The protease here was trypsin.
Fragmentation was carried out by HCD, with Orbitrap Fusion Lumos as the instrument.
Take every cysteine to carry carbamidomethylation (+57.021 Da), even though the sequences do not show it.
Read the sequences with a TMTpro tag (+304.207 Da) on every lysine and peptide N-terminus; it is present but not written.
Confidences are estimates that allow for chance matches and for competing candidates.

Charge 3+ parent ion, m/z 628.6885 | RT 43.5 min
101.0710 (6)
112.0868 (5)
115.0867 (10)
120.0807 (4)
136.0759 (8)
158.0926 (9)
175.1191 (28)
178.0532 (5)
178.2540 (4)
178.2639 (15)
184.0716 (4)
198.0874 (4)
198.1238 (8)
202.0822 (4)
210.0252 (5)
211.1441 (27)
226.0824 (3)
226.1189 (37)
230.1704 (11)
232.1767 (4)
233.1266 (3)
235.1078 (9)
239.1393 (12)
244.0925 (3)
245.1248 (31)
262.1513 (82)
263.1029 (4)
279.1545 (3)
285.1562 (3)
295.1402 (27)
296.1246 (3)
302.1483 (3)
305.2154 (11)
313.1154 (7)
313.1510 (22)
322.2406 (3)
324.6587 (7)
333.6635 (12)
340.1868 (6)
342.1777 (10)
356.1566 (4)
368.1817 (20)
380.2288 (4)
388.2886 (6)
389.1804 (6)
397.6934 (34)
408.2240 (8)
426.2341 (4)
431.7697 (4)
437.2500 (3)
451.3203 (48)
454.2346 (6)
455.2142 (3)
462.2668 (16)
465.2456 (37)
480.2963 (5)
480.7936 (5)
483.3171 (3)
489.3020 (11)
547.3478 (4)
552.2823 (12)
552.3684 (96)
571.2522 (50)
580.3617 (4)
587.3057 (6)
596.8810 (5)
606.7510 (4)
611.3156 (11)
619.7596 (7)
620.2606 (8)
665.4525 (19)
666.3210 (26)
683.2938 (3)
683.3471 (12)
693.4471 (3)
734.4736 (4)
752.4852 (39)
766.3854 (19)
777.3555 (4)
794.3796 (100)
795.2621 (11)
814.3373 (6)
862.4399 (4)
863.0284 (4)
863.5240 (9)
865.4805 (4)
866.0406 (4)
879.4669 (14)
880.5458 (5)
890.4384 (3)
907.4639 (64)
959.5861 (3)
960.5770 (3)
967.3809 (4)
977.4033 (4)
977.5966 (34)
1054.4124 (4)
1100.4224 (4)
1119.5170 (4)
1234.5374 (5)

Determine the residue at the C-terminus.
Lysine, K.

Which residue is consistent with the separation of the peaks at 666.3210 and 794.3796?
The spacing of 128.0586 matches glutamine (Q), whose residue mass is 128.0586.

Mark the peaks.
m/z 101.0710: Imm-Q
m/z 184.0716: internal SN-H2O
m/z 198.1238: internal PQ-CO
m/z 202.0822: internal SN
m/z 211.1441: internal LP
m/z 226.1189: internal PQ
m/z 295.1402: internal PQS-H2O
m/z 305.2154: intact tag
m/z 313.1510: internal PQS
m/z 426.2341: internal LPQS
m/z 431.7697: y5-H2O++
m/z 437.2500: a1
m/z 451.3203: y1
m/z 465.2456: b1
m/z 480.2963: y6-H2O++
m/z 480.7936: y6-NH3++
m/z 489.3020: y6++
m/z 552.2823: b2
m/z 552.3684: y2
m/z 665.4525: y3
m/z 666.3210: b3
m/z 734.4736: y4-H2O
m/z 752.4852: y4
m/z 766.3854: a4
m/z 777.3555: b4-NH3
m/z 794.3796: b4
m/z 863.5240: y5-NH3
m/z 879.4669: a5
m/z 880.5458: y5
m/z 890.4384: b5-NH3
m/z 907.4639: b5
m/z 959.5861: y6-H2O
m/z 960.5770: y6-NH3
m/z 977.5966: y6

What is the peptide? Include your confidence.
CSNQLPQSITK
P(correct): 99%

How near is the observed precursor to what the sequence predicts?
The calculated m/z comes out at 628.6883, for an error of +0.3 ppm.

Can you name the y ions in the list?
y1, y2, y3, y4, y5 and y6.

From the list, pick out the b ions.
b1, b2, b3, b4 and b5.